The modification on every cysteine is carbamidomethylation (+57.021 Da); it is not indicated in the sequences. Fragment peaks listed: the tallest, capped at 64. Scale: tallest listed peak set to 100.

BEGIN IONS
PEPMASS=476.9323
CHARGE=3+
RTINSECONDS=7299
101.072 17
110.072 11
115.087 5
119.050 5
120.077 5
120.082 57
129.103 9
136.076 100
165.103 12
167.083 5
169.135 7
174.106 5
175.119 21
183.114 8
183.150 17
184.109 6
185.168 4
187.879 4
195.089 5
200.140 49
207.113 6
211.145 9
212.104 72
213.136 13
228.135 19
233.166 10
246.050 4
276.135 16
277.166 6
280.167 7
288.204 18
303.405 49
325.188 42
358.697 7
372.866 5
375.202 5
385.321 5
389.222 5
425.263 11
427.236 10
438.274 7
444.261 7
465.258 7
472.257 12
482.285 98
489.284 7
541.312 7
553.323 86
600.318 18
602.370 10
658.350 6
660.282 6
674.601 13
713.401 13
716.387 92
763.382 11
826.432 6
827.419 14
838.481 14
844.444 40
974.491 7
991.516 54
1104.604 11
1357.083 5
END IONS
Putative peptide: LPNIFQYAGHIR
Confidence in the match: confident
Modifications: none | Monoisotopic mass: 1427.7674 Da | Precursor error: +5.4 ppm | Explained intensity: 80% | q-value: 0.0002 | From protein: LD43650p (Mtch, Q9V3Y4) | Protein's organism: Drosophila melanogaster | Observed mass: 1427.775 Da | Order not fixed by the main ion series: none
Explained peaks: 175.12 y1+ +R | 288.20 y2+ +I | 425.26 y3+ +H | 213.14 y3++ | 482.29 y4+ +G | 553.32 y5+ +A | 277.17 y5++ | 716.39 y6+ +Y | 358.70 y6++ | 844.44 y7+ +Q | 991.52 y8+ +F | 1104.60 y9+ +I | 658.35 y11++ +PN | 211.15 b2+ +LP | 325.19 b3+ +N | 438.27 b4+ +I | 713.40 b6+ +FQ | 465.26 y4-NH3+ | 827.42 y7-NH3+ | 974.49 y8-NH3+ | 183.15 a2+ | 184.11 int PN-CO | 195.09 int GH | 200.14 int NI-CO | 212.10 int PN | 228.14 int NI | 276.14 int FQ | 375.20 int NIF | 389.22 int IFQ | 472.26 int PNIF | 600.32 int PNIFQ | 763.38 int PNIFQY | 101.07 immonium Q | 110.07 immonium H | 120.08 immonium F | 136.08 immonium Y

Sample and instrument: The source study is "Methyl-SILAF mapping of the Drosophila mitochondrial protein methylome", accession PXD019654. The sample was taken from Drosophila melanogaster. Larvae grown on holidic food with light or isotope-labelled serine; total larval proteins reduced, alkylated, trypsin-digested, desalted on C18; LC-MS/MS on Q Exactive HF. Enzyme: trypsin. Precursors were fragmented using HCD.